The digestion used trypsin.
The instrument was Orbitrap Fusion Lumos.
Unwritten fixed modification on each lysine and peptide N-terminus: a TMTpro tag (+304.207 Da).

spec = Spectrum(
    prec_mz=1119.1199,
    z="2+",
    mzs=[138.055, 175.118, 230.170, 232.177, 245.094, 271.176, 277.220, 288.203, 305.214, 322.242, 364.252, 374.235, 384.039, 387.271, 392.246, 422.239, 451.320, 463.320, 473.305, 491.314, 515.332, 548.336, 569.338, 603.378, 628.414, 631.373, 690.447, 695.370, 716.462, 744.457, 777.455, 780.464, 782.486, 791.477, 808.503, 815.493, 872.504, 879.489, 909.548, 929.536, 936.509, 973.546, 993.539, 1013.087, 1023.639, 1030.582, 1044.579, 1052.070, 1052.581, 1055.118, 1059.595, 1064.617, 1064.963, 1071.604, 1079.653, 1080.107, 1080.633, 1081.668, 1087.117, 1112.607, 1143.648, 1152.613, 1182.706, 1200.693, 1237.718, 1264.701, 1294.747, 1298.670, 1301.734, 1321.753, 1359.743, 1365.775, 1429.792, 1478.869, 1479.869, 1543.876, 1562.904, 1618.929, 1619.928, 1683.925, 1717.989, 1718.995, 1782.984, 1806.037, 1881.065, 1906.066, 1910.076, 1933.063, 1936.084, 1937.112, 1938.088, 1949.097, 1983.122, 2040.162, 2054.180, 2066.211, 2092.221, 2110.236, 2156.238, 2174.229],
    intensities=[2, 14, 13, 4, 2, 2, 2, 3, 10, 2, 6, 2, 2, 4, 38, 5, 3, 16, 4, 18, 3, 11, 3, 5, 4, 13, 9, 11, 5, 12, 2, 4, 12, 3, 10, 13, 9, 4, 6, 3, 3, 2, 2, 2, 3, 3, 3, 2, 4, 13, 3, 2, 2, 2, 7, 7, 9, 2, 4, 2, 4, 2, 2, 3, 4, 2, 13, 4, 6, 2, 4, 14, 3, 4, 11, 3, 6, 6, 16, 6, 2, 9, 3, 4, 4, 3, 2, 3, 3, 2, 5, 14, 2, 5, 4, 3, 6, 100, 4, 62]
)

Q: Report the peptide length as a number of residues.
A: Residue count: 19.

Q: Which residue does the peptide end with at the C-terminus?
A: Arginine [R].

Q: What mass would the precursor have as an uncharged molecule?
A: Evaluating 2 × (m/z − 1.00728) gives 2236.225 Da.

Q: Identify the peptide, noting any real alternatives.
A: SVGM(+15.99)IAGGTGITPM(+15.99)LQVIR [near certain, 99%]

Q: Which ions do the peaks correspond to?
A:
175.118  y1
271.176  y2-NH3
288.203  y2
305.214  cleaved tag
364.252  a1
387.271  y3
392.246  b1
463.320  a2
473.305  b2-H2O
491.314  b2
515.332  y4
548.336  b3
628.414  y5
631.373  b4-CH4SO
695.370  b4
744.457  b5-CH4SO
808.503  y7-CH4SO
815.493  b6-CH4SO
872.504  y7
879.489  b6
909.548  y8-CH4SO
929.536  b8-CH4SO
936.509  b7
973.546  y8
993.539  b8
1030.582  b9-CH4SO
1079.653  y10-CH4SO
1087.117  precursor-CH4SO 2+
1143.648  y10
1200.693  b11-CH4SO
1237.718  y12-CH4SO
1264.701  b11
1294.747  y13-CH4SO
1301.734  y12
1429.792  y14
1478.869  y15-CH4SO

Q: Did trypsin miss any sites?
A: No missed sites.

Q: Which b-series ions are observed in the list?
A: b1, b2, b3, b4, b6, b7, b8 and b11.

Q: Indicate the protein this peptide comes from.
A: NADH-cytochrome b5 reductase 3 (Cyb5r3, Q9DCN2), residues 174 to 192.

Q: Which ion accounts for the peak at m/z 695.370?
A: Peak m/z 695.370 -> b4: the first 4 residues (SVGM), charge 1+.